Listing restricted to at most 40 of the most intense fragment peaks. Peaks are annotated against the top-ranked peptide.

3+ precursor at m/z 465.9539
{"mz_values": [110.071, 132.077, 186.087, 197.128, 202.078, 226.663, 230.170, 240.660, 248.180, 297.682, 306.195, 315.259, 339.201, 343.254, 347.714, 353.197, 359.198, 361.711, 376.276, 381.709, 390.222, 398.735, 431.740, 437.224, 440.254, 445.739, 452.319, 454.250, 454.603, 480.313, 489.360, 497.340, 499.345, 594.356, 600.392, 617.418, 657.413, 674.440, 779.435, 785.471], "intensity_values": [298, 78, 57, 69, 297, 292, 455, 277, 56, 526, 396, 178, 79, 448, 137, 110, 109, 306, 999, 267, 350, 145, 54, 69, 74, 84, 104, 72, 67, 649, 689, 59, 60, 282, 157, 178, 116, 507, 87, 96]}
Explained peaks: 376.276 y1 | 489.360 y2 | 617.418 y3 | 674.440 y4 | 343.254 b1 | 480.313 b2 | 240.660 b2++ | 594.356 b3 | 297.682 b3++ | 361.711 b4++ | 779.435 b5 | 390.222 b5++ | 454.250 b6++ | 600.392 y3-NH3 | 657.413 y4-NH3 | 785.471 y5-NH3 | 353.197 b4-NH3++ | 381.709 b5-NH3++ | 445.739 b6-NH3++ | 315.259 a1 | 452.319 a2 | 186.087 internal QG | 110.071 Imm-H | 230.170 intact tag
Top hit: (+229.16)-IHNQGQIK(+229.16)
Match probability: 99%
Formula: C56[13C]8H108N16[15N]2O16; Theoretical neutral mass: 1394.8400 Da; Mass error: -0.1 ppm; Cleavages seen: 7 of 7; Residues the ladder does not order: none

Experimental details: Biological source: Chryseobacterium sp. P567. Experimental condition: strain: WX1; material: cells; time: 24 h; medium: doxycycline degradation medium. The proteins had been digested by trypsin. The spectra come from Orbitrap Exploris 480, and fragmentation was by HCD.